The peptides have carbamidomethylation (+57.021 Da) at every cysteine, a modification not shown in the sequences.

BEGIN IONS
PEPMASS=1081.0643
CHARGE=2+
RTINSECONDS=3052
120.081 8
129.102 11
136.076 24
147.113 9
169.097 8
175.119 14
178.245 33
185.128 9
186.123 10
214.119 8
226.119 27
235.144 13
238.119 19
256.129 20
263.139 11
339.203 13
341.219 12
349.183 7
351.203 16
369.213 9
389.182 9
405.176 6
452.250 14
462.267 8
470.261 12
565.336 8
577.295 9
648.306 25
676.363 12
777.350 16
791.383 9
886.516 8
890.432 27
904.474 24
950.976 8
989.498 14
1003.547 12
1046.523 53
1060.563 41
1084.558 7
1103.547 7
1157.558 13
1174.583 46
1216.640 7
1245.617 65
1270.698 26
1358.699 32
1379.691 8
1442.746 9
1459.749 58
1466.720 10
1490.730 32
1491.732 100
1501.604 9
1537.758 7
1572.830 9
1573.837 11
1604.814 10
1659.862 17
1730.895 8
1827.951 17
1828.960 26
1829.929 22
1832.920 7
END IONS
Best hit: YGIPASITLAQGVLESGAGNSR
Certainty: almost certain, 99%
Formula: C93H153N27O32
Error: -1.6 ppm
Matched intensity: 47%
Bond coverage: 14 of 21
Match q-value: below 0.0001
Observed mass: 2160.114 Da
Residues whose order the peaks leave open: Y1-I3, S16-S21
Peak assignments:
m/z 136.076: Y immonium
m/z 175.119: y1
m/z 238.119: int PAS-H2O
m/z 256.129: int PAS
m/z 339.203: int GIPA
m/z 369.213: int IPAS
m/z 470.261: int PASIT
m/z 648.306: y7
m/z 777.350: y8
m/z 890.432: y9
m/z 989.498: y10
m/z 1046.523: y11
m/z 1157.558: y12-NH3
m/z 1174.583: y12
m/z 1245.617: y13
m/z 1358.699: y14
m/z 1459.749: y15
m/z 1572.830: y16
m/z 1573.837: y16 M+1
m/z 1659.862: y17
m/z 1730.895: y18
m/z 1827.951: y19
m/z 1828.960: y19 M+1

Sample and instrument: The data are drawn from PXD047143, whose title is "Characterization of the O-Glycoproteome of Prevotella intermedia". The sample was sourced from Prevotella intermedia ATCC 25611 = DSM 20706. Conditions of this sample: strain: ATCC 25611. Protease for the digest: trypsin. MS/MS acquired on Orbitrap Fusion Lumos.